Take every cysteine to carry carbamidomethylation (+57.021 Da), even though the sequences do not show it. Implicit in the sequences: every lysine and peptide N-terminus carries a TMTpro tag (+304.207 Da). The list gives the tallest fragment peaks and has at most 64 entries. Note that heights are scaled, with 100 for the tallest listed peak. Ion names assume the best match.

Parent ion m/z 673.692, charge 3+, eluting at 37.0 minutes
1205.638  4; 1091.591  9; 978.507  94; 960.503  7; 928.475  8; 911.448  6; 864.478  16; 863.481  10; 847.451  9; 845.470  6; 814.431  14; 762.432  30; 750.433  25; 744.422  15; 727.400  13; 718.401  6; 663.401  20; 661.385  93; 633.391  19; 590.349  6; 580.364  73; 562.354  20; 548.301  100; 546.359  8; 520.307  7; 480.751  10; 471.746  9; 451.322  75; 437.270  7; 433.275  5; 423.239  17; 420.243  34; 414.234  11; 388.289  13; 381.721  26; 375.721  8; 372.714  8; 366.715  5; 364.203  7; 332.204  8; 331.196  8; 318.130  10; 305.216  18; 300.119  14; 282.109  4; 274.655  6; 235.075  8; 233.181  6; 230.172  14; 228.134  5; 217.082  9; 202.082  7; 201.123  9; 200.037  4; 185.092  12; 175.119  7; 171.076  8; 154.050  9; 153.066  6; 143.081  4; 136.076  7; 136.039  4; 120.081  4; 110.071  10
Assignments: y1 = 451.322 | y2 = 580.364 | y3 = 727.400 | y3^2+ = 364.203 | y4 = 814.431 | y5 = 928.475 | b1 = 420.243 | b2 = 548.301 | b3 = 661.385 | b4 = 762.432 | b5 = 863.481 | b6 = 978.507 | b7 = 1091.591 | b8 = 1205.638 | y2-H2O = 562.354 | y3-CH4SO = 663.401 | y3-CH4SO^2+ = 332.204 | y4-CH4SO = 750.433 | y5-CH4SO = 864.478 | y5-NH3 = 911.448 | b4-H2O = 744.422 | b5-H2O = 845.470 | b6-H2O = 960.503 | a2 = 520.307 | a3 = 633.391 | int NS = 202.082 | int TD = 217.082 | int LN = 228.134 | int SM[Oxidation] = 235.075 | int TTD-H2O = 300.119 | int TTD = 318.130 | whole tag = 305.216
Leading candidate: DQLTTDLNSM[Oxidation]EK - secure
Explained intensity: 74% | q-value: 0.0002 | From protein: Transforming acidic coiled-coil-containing protein 3 (TACC3, Q9Y6A5) | Species: Homo sapiens | Order not fixed by the main ion series: none

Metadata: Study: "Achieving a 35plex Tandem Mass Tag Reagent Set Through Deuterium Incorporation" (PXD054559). The sample material stems from Homo sapiens. Sample conditions: material: cells. The proteins were cleaved with trypsin. Fragmentation technique: HCD.